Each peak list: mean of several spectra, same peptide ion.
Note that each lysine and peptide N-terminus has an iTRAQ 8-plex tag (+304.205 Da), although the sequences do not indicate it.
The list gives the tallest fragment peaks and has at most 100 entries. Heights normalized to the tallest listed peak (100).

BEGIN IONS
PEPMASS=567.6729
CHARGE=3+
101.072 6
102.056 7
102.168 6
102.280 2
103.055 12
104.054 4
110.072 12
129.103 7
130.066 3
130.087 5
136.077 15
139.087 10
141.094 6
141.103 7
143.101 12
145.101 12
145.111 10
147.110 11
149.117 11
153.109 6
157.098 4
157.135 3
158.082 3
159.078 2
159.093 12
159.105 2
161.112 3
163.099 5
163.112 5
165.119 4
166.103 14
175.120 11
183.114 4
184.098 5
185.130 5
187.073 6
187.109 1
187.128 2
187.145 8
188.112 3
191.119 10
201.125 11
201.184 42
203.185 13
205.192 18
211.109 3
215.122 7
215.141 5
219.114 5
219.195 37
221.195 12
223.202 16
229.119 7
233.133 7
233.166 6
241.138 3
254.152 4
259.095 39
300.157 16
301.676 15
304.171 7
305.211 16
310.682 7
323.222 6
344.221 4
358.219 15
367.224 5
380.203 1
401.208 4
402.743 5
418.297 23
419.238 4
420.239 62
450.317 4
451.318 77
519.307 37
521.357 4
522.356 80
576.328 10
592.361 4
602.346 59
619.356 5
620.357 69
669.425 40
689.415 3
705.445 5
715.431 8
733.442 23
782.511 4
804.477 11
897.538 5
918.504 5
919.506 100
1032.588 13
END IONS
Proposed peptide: DVTIADLFAK
Conf.: very strong
Mods: only the fixed ones
From protein: Glucose-6-phosphate isomerase (pgi, P0A6T1)
Organism: Escherichia coli
Order not shown by the fragments: none
Peak assignments: 157.135 = IA-28 internal, 159.078 = AD-28 internal, 183.114 = VT-18 internal, 185.130 = IA internal, 187.073 = AD internal, 187.145 = TI-28 internal, 191.119 = FA-28 internal, 201.125 = VT internal, 215.141 = TI internal, 219.114 = FA internal, 229.119 = DL internal, 300.157 = IAD internal, 305.211 = intact tag, 401.208 = TIAD internal, 420.239 = b1, 451.318 = y1, 519.307 = b2, 522.356 = y2, 592.361 = a3, 602.346 = b3-18, 620.357 = b3, 669.425 = y3, 705.445 = a4, 715.431 = b4-18, 733.442 = b4, 782.511 = y4, 804.477 = b5, 897.538 = y5, 919.506 = b6, 1032.588 = b7

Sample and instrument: The sample material stems from Escherichia coli. The spectra were recorded with HCD fragmentation.